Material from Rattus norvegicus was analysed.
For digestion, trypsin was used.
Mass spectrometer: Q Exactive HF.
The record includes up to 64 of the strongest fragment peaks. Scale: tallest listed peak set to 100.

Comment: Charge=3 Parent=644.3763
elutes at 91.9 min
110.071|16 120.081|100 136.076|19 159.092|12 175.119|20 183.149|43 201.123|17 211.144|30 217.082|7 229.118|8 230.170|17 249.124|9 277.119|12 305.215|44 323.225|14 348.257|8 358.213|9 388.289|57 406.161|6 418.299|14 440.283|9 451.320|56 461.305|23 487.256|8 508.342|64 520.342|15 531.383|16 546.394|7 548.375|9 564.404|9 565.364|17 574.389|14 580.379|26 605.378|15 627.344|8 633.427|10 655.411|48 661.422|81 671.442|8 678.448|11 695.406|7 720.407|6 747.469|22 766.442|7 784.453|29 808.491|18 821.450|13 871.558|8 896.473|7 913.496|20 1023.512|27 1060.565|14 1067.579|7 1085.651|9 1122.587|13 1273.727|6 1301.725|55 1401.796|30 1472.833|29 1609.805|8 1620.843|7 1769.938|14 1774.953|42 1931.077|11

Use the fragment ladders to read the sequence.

The precursor at m/z 644.3763, charge 3+, has a neutral mass of 1930.107 Da.

Start at 19.018 (water plus a proton) and follow the y series from the C-terminus:
y1 451.320: +432.302 = K(+304.21)
y2 508.342: +57.022 = G
y3 655.411: +147.069 = F
y4 784.453: +129.042 = E
y5 913.496: +129.043 = E
y6 1060.565: +147.069 = F
Difference between MH+ and the last y ion: 870.55 = an open gap

b ladder, read from the N-terminal end, beginning with a proton (1.007):
b2 229.118: +228.111 = possibly D + L/I, or E + V, or M + P (order not shown)
b3 661.422: +432.304 = K(+304.21)
b5 871.558: +210.136 = possibly L/I + P (order not shown)

The steps fix {228.111}K(tmtpro){210.136}FEEFGK(tmtpro), where a mass stands for residues that they leave open.

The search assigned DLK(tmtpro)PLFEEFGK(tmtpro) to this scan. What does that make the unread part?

DL accounts for the 228.111 gap (calc. 228.111).
PL accounts for the 210.136 gap (calc. 210.137).
The whole peptide comes to 1930.106 Da, against 1930.107 measured.

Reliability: very strong
Marked peaks: 120.081 (immonium F) | 201.123 (a2) | 229.118 (b2) | 305.215 (whole tag) | 358.213 (internal-PLF) | 406.161 (internal-FEE) | 451.320 (y1) | 487.256 (internal-PLFE) | 508.342 (y2) | 627.344 (y8-NH3(2+)) | 633.427 (a3) | 655.411 (y3) | 661.422 (b3) | 766.442 (y4-H2O) | 784.453 (y4) | 871.558 (b5) | 896.473 (y5-NH3) | 913.496 (y5) | 1060.565 (y6)